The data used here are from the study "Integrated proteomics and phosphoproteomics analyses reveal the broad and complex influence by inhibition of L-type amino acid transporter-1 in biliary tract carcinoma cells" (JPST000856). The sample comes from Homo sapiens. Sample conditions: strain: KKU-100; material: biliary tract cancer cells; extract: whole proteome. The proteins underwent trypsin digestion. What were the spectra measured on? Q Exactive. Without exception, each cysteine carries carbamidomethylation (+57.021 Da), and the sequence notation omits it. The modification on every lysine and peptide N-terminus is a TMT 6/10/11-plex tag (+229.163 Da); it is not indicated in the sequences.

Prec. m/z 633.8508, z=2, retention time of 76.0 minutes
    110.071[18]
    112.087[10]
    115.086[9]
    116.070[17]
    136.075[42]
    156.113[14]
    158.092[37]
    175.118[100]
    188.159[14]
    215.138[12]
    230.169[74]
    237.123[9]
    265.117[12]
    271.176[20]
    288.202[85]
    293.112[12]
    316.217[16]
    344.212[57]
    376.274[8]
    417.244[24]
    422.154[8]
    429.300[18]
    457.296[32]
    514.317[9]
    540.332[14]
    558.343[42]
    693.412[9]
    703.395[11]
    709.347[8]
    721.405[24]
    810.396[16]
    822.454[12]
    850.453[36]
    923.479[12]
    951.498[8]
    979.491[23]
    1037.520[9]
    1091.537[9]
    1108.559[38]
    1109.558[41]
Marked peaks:
- 175.12: y1 +R
- 288.20: y2 +L
- 417.24: y3 +E
- 709.35: y5 +YE
- 810.40: y6 +T
- 923.48: y7 +I
- 344.21: b1 +N
- 457.30: b2 +I
- 558.34: b3 +T
- 721.41: b4 +Y
- 850.45: b5 +E
- 979.49: b6 +E
- 158.09: y1-NH3
- 271.18: y2-NH3
- 540.33: b3-H2O
- 703.40: b4-H2O
- 316.22: a1
- 429.30: a2
- 693.41: a4
- 822.45: a5
- 951.50: a6
- 215.14: int IT
- 237.12: int TY-CO
- 265.12: int TY
- 293.11: int YE
- 422.15: int YEE
- 112.09: R-NH3 immonium
- 136.08: Y immonium
- 230.17: tag ion
Peptide call: NITYEELR (firm)
Elemental formula: C53[13C]4H92N13[15N]O18
Precursor error: +4.1 ppm
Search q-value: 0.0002
Protein: OCIA domain-containing protein 1 (OCIAD1, Q9NX40)
Protein positions: 196-203
Protein's organism: Homo sapiens
Observed mass: 1265.687 Da
Order taken from the database: none